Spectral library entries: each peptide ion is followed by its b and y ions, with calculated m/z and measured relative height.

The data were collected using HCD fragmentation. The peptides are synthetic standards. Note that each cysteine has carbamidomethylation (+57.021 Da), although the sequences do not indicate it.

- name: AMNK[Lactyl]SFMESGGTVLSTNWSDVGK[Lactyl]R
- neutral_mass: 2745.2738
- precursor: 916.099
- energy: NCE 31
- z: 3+
{175.119, 76} = y1
{317.128, 43} = b3
{375.235, 9} = y2
{432.257, 54} = y3
{441.696, 6} = b7++
{460.235, 8} = y7++
{517.244, 74} = b4
{531.325, 23} = y4
{549.733, 4} = b9++
{567.781, 8} = y9++
{604.276, 3} = b5
{646.352, 55} = y5
{717.373, 9} = y12++
{733.384, 78} = y6
{751.344, 19} = b6
{806.871, 9} = b15++
{914.416, 13} = b17++
{919.463, 78} = y7
{1007.456, 6} = b18++
{1011.427, 30} = b8
{1033.506, 19} = y8
{1134.554, 22} = y9
{1221.586, 100} = y10
{1313.550, 5} = b12
{1334.670, 22} = y11
{1412.618, 13} = b13
{1433.738, 6} = y12
END

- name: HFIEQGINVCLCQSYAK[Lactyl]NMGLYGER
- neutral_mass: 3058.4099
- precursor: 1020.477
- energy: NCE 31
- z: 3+
{175.119, 100} = y1
{264.134, 2} = b4++
{285.135, 7} = b2
{304.162, 4} = y2
{328.164, 11} = b5++
{347.680, 6} = y6++
{356.674, 7} = b6++
{361.183, 87} = y3
{398.219, 19} = b3
{413.200, 10} = y7++
{519.772, 11} = b9++
{524.246, 80} = y4
{527.261, 20} = b4
{599.787, 8} = b10++
{637.330, 5} = y5
{655.320, 13} = b5
{656.329, 4} = b11++
{687.330, 4} = y11++
{694.352, 55} = y6
{712.341, 18} = b6
{794.875, 6} = y13++
{825.425, 72} = b7
{874.890, 9} = y14++
{939.435, 76} = y8
{960.940, 2} = b16++
{1038.537, 47} = b9
{1118.003, 5} = y18++
{1118.020, 5} = b18++
{1139.551, 55} = y9
{1210.589, 51} = y10
{1268.593, 29} = b21++
{1331.607, 2} = y22++
{1373.652, 19} = y11
{1460.684, 13} = y12
{1588.742, 4} = y13
{1748.773, 1} = y14
{1920.873, 9} = b16
END

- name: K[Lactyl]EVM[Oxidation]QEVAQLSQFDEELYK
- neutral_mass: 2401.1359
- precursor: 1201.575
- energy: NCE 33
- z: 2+
{147.113, 52} = y1
{310.176, 61} = y2
{330.166, 100} = b2
{423.260, 43} = y3
{429.234, 100} = b3
{943.441, 51} = y7
{1158.531, 65} = y9
{1271.615, 51} = y10
{1470.711, 88} = y12
END

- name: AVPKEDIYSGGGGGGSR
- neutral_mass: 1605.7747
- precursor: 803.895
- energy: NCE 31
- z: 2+
{171.113, 6} = b2
{175.119, 12} = y1
{268.166, 1} = b3
{376.194, 1} = y4
{427.691, 1} = y10++
{433.215, 2} = y5
{490.237, 1} = y6
{525.303, 1} = b5
{530.769, 1} = b10++
{547.258, 2} = y7
{604.280, 9} = y8
{640.330, 3} = b6
{670.315, 7} = y14++
{691.312, 20} = y9
{718.842, 100} = y15++
{753.414, 2} = b7
{854.375, 22} = y10
{967.459, 19} = y11
{1082.486, 19} = y12
{1211.529, 33} = y13
{1288.617, 1} = b14
{1339.624, 1} = y14
{1436.676, 9} = y15
END

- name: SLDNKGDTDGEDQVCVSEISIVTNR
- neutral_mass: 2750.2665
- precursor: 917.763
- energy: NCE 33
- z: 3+
{175.119, 70} = y1
{201.123, 22} = b2
{390.210, 19} = y3
{489.278, 51} = y4
{689.394, 64} = y6
{802.478, 47} = y7
{946.411, 16} = b9
{1018.553, 100} = y9
{1117.621, 32} = y10
{1277.652, 65} = y11
END

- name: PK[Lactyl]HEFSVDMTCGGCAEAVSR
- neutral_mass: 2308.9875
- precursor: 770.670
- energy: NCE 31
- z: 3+
{175.119, 23} = y1
{262.151, 36} = y2
{298.176, 11} = b2
{361.219, 9} = y3
{399.693, 9} = b6++
{432.257, 21} = y4
{435.235, 18} = b3
{449.227, 6} = b7++
{506.740, 100} = b8++
{561.299, 24} = y5
{564.278, 12} = b4
{572.261, 1} = b9++
{622.784, 4} = b10++
{632.336, 27} = y6
{731.310, 6} = b12++
{759.821, 1} = b13++
{798.378, 17} = b6
{849.388, 13} = y8
{897.446, 13} = b7
{906.410, 21} = y9
{975.395, 1} = b17++
{1012.473, 21} = b8
{1068.445, 1} = b19++
{1143.514, 6} = b9
{1244.562, 3} = b10
{1298.529, 1} = y12
{1461.614, 2} = b12
{1518.635, 1} = b13
END

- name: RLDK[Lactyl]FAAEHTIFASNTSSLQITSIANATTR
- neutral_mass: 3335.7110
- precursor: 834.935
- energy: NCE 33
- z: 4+
{175.119, 27} = y1
{276.167, 5} = y2
{570.793, 6} = b9++
{633.331, 12} = y6
{746.416, 8} = y7
{751.394, 9} = b12++
{786.912, 12} = b13++
{833.448, 12} = y8
{835.431, 100} = b22+++
{934.495, 29} = y9
{1047.579, 8} = y10
{1081.547, 7} = b19++
{1175.638, 7} = y11
END

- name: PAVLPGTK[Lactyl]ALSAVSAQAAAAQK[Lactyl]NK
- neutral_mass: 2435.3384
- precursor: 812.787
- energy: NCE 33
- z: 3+
{147.113, 100} = y1
{169.097, 13} = b2
{261.156, 26} = y2
{268.166, 30} = b3
{381.250, 23} = b4
{660.367, 22} = y5
{731.405, 17} = y6
{802.442, 34} = y7
{873.479, 16} = y8
{1159.607, 15} = y11
END

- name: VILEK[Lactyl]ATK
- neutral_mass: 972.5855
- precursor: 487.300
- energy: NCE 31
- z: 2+
{147.113, 100} = y1
{213.160, 18} = b2
{248.160, 2} = y2
{260.160, 1} = y4++
{319.198, 3} = y3
{326.244, 1} = b3
{328.205, 1} = b5++
{363.723, 1} = b6++
{381.224, 4} = y6++
{437.766, 1} = y7++
{519.314, 7} = y4
{648.356, 9} = y5
{726.440, 1} = b6
{761.440, 55} = y6
{874.524, 6} = y7
END

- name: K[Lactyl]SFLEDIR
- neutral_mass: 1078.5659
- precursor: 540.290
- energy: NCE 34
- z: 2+
{175.119, 17} = y1
{288.155, 20} = b2
{288.203, 100} = y2
{403.230, 11} = y3
{435.224, 22} = b3
{532.273, 19} = y4
{548.308, 1} = b4
{645.357, 30} = y5
{677.350, 2} = b5
{792.425, 78} = y6
{879.457, 79} = y7
END

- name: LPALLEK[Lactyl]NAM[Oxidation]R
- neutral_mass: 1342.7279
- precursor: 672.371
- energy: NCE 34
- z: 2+
{175.119, 58} = y1
{211.144, 32} = b2
{282.181, 100} = b3
{322.154, 4} = y2
{395.265, 33} = b4
{475.242, 5} = y7++
{507.234, 15} = y4
{615.829, 14} = y10++
{707.350, 20} = y5
{836.393, 51} = y6
{949.477, 49} = y7
{1062.561, 26} = y8
{1133.598, 33} = y9
{1230.651, 5} = y10
END

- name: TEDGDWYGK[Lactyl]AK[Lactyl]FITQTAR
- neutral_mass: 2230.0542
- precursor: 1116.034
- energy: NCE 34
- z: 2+
{175.119, 29} = y1
{231.098, 9} = b2
{246.156, 4} = y2
{346.124, 5} = b3
{347.204, 11} = y3
{475.262, 13} = y4
{518.173, 14} = b5
{576.310, 35} = y5
{689.394, 22} = y6
{704.252, 5} = b6
{836.462, 39} = y7
{867.316, 6} = b7
{1036.579, 31} = y8
{1107.616, 65} = y9
{1307.732, 18} = y10
{1364.753, 100} = y11
{1527.817, 49} = y12
{1713.896, 7} = y13
{1828.923, 3} = y14
END

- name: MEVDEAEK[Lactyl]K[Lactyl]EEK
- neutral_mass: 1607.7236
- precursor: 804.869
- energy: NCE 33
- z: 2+
{147.113, 38} = y1
{261.090, 100} = b2
{276.155, 24} = y2
{360.159, 20} = b3
{405.198, 12} = y3
{605.314, 24} = y4
{739.349, 16} = y11++
{934.473, 31} = y6
{1005.510, 33} = y7
{1134.552, 27} = y8
{1249.579, 37} = y9
{1348.648, 43} = y10
{1477.690, 13} = y11
END

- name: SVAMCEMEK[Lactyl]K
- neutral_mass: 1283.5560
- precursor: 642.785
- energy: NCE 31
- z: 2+
{147.113, 29} = y1
{187.108, 100} = b2
{258.145, 69} = b3
{347.229, 43} = y2
{389.185, 7} = b4
{476.271, 12} = y3
{549.735, 2} = y8++
{599.269, 1} = y9++
{607.312, 34} = y4
{736.355, 31} = y5
{1138.458, 2} = b9
END